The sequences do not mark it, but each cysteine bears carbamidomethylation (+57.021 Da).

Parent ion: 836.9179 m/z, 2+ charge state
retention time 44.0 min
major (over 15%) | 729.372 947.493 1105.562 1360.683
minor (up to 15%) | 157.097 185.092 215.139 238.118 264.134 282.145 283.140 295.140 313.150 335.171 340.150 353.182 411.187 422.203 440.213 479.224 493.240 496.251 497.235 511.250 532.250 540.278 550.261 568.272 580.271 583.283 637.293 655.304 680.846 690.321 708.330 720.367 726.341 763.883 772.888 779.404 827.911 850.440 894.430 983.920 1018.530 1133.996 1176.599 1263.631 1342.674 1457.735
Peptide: AGSPPSASAPAPVSSFSR
Estimated confidence: 0.99
Mods: none
Formula: C72H113N21O25
Calculated mass: 1671.8216 Da
Error: -0.2 ppm
Bond coverage: 12 of 17
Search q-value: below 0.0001
Protein match: E3 ubiquitin-protein ligase MARCHF8 (MARCHF8, Q5T0T0)
Residues: 52-69
Organism: Homo sapiens
Measured neutral mass: 1671.821 Da
Order not shown by the fragments: A1-G2, P12-V13, S15-R18
Fragment ions: 157.097 is internal-SP-CO, 185.092 is internal-SP, 264.134 is internal-SPP-H2O, 282.145 is internal-SPP, 295.140 is b4-H2O, 313.150 is b4, 353.182 is internal-PPSA, 440.213 is internal-PPSAS, 479.224 is b6-H2O, 496.251 is y4, 497.235 is b6, 511.250 is internal-PPSASA, 540.278 is a7, 550.261 is b7-H2O, 568.272 is b7, 583.283 is y5, 637.293 is b8-H2O, 655.304 is b8, 680.846 is y14²⁺, 708.330 is b9-H2O, 720.367 is y15-H2O²⁺, 726.341 is b9, 729.372 is y15²⁺, 763.883 is y16-H2O²⁺, 772.888 is y16²⁺, 779.404 is y7, 827.911 is precursor-H2O²⁺, 850.440 is y8, 894.430 is b11, 947.493 is y9, 1018.530 is y10, 1105.562 is y11, 1176.599 is y12, 1263.631 is y13, 1342.674 is y14-H2O, 1360.683 is y14, 1457.735 is y15

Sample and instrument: Sample source (organism): Homo sapiens. Experimental condition: strain: U2OS; material: cells; genotype: overexpression of TMEM55B-GFP; extract: GFP immunoprecipitation, gel bands. Protease used: trypsin. Fragmentation: HCD; instrument: Orbitrap Fusion Lumos.